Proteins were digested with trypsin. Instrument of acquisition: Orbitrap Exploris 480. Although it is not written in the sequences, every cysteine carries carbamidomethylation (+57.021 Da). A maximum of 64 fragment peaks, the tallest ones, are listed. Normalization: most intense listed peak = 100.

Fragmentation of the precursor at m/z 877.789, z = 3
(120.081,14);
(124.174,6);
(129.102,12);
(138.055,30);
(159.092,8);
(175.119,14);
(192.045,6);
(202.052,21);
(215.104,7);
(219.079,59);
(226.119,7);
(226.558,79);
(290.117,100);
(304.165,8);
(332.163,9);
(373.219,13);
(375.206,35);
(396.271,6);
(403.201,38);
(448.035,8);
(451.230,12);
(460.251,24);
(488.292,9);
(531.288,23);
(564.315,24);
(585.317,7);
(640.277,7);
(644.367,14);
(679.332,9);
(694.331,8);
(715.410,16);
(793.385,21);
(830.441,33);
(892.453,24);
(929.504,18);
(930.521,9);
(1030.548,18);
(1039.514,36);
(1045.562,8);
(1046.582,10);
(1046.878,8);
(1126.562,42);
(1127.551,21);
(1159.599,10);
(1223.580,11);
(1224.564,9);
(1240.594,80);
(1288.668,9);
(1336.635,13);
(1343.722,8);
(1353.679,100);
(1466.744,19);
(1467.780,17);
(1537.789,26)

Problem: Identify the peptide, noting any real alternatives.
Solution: LKVDFVDVEVAGAEETVDALASPTR, 99%

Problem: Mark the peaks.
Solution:
175.119: y1 +R
373.219: y3 +PT
460.251: y4 +S
531.288: y5 +A
644.367: y6 +L
715.410: y7 +A
830.441: y8 +D
929.504: y9 +V
1030.548: y10 +T
1159.599: y11 +E
1045.562: b9
1343.722: b13
892.453: b17-18^2
120.081: imm. F
Another precursor seems to contribute: AM[Oxidation]AILNSFVNDIFER [z=2] - b2 219.079, b3 290.117, b4 403.201, y3 451.230, y4 564.315, y6 793.385, y8 1039.514, y10 1240.594, y11 1353.679